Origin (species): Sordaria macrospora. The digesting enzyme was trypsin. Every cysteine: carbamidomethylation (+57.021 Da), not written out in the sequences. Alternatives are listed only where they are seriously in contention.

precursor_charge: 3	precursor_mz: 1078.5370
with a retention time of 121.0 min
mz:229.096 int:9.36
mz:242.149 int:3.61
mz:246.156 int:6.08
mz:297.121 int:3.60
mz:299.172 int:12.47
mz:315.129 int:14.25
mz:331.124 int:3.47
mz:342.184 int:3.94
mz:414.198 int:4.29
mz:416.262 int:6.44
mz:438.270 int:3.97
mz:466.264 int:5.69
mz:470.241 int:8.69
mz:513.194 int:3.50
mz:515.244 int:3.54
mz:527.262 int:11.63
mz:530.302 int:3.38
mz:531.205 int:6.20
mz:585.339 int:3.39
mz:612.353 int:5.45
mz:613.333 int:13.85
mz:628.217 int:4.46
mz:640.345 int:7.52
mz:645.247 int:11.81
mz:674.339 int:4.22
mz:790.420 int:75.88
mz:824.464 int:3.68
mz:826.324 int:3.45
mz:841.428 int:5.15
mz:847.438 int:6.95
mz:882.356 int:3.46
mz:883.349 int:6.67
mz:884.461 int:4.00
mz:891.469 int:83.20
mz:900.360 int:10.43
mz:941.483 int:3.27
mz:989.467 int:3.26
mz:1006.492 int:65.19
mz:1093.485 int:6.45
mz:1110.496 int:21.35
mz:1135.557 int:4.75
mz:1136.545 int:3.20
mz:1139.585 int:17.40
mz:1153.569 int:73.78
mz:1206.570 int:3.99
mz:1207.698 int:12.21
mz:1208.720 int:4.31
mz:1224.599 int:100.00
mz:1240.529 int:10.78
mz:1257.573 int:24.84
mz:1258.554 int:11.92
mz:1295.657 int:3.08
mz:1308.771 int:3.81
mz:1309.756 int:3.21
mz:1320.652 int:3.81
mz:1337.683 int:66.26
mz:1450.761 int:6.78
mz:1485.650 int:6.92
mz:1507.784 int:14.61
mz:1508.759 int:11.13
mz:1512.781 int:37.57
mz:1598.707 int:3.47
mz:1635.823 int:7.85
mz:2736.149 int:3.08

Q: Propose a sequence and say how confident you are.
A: NAESENPTGPIFPMIQGILAFDTPYNGLAR
Estimated confidence: very high, 99%

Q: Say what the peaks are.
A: 1224.599 -> y11 | 891.469 -> y8 | 790.420 -> y7 | 1153.569 -> y10 | 1337.683 -> y12 | 1006.492 -> y9 | 1257.573 -> b12 | 1110.496 -> b11 | 1507.784 -> y14 | 315.129 -> b3 | 613.333 -> PTGPIF internal | 299.172 -> IQG internal | 645.247 -> b6 | 527.262 -> PMIQG internal | 1240.529 -> b12-NH3 | 900.360 -> b9 | 470.241 -> PMIQ internal | 1635.823 -> y15 | 640.345 -> PMIQGI internal | 1485.650 -> b14 | 1450.761 -> y13 | 883.349 -> b9-NH3 | 1093.485 -> b11-NH3 | 416.262 -> y4 | 531.205 -> b5 | 246.156 -> y2 | 466.264 -> PTGPI internal | 1135.557 -> y10-H2O | 628.217 -> b6-NH3 | 1206.570 -> y11-H2O | 342.184 -> PMI internal | 1320.652 -> y12-NH3 | 242.149 -> IQ internal | 297.121 -> b3-H2O | 513.194 -> b5-H2O | 331.124 -> SEN internal | 882.356 -> b9-H2O | 826.324 -> b8-NH3 | 530.302 -> y5 | 989.467 -> y9-NH3 | 1136.545 -> y10-NH3

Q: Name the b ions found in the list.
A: b3, b5, b6, b9, b11, b12 and b14.